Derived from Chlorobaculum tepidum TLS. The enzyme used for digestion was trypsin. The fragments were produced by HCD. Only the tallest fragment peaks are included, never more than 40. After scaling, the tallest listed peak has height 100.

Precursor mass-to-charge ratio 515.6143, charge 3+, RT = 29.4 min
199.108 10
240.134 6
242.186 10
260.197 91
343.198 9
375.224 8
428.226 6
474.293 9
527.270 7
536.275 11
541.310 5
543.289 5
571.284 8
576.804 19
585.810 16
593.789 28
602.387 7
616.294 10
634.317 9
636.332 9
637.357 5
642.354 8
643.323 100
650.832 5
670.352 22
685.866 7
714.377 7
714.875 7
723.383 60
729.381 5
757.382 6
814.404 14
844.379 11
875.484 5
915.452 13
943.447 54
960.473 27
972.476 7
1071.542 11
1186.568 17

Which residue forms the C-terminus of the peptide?
Lysine, i.e. K.

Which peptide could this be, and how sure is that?
VGDRIESGEKVDIK (almost certain, 99%)

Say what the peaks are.
y2-H2O 242.186 | y2 260.197 | internal-KVD 343.198 | y3 375.224 | b4 428.226 | y4 474.293 | b10-H2O^2 527.270 | b10^2 536.275 | b5 541.310 | b11-H2O^2 576.804 | b11^2 585.810 | y5 602.387 | b12-H2O^2 634.317 | y11^2 637.357 | a6 642.354 | b12^2 643.323 | b6 670.352 | y12-H2O^2 685.866 | y13-H2O^2 714.377 | y13-NH3^2 714.875 | y13^2 723.383 | b7 757.382 | b8 814.404 | y8 875.484 | a9 915.452 | b9 943.447 | b10 1071.542

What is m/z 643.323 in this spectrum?
m/z 643.323 is b12^2: the first 12 residues (VGDRIESGEKVD), charge 2+.

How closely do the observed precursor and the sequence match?
The deviation from the calculated m/z of 515.6141 is +0.3 ppm.